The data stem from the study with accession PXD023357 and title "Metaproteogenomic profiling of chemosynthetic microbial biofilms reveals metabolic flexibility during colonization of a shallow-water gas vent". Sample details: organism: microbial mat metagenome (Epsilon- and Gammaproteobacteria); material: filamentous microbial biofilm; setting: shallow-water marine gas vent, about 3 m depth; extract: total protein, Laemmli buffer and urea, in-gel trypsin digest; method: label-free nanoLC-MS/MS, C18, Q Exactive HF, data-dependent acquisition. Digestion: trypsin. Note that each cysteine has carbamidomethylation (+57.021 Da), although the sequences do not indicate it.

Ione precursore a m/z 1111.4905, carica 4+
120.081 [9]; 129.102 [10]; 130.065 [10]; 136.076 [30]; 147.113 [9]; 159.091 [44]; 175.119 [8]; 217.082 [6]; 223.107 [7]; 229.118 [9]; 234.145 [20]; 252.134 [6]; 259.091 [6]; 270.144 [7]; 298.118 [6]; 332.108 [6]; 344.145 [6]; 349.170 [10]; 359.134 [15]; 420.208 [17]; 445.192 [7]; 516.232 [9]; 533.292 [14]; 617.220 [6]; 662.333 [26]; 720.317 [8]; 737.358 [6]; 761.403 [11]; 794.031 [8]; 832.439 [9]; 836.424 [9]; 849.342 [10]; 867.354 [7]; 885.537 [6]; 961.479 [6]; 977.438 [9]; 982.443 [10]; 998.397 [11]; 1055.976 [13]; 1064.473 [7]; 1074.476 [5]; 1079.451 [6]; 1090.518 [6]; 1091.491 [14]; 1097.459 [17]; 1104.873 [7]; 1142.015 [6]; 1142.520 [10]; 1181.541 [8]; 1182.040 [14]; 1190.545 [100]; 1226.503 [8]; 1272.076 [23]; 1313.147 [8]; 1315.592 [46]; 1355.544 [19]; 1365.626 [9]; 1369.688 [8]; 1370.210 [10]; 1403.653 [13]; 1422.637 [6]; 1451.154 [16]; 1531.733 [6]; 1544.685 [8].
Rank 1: LDDTAGFM[Oxidation]MVEEWGDVSYPTAFGMEDKSPEEEAVELADSK selected as M+1
Confidence: highly likely
Not ruled out: -
Mods: oxidation on M8
Matched intensity: 84%
Observed mass: 4441.933 Da (M+1 peak)
Order not fixed by the main ion series: L1-D2, G6-F7, D15-V16, G23-D26, S28-E30
Assigned peaks: 120.081 (Imm-F), 129.102 (y(1)-H2O), 136.076 (Imm-Y), 147.113 (y(1)), 159.091 (Imm-W), 217.082 (internal DT), 229.118 (b(2)), 234.145 (y(2)), 252.134 (internal PTA-H2O), 259.091 (internal EE), 270.144 (internal PTA), 332.108 (internal DDT), 344.145 (b(3)), 349.170 (y(3)), 359.134 (internal WGD), 420.208 (y(4)), 445.192 (b(4)), 516.232 (b(5)), 533.292 (y(5)), 662.333 (y(6)), 720.317 (b(7)), 761.403 (y(7)), 794.031 (y(22)(3+)), 832.439 (y(8)), 849.342 (b(8)-H2O), 867.354 (b(8)), 961.479 (y(9)), 982.443 (y(18)(2+)), 998.397 (b(9)), 1055.976 (y(19)(2+)), 1079.451 (b(10)-H2O), 1090.518 (y(10)), 1091.491 (y(20)(2+)), 1097.459 (b(10)), 1142.015 (y(21)(2+)), 1142.520 (y(21)(2+) isotope), 1181.541 (y(22)-H2O(2+)), 1182.040 (y(22)-NH3(2+)), 1190.545 (y(22)(2+)), 1226.503 (b(11)), 1272.076 (y(23)(2+)), 1315.592 (y(24)(2+)), 1355.544 (b(12)), 1403.653 (y(13)), 1422.637 (y(26)(2+)), 1451.154 (y(27)(2+)), 1531.733 (y(14))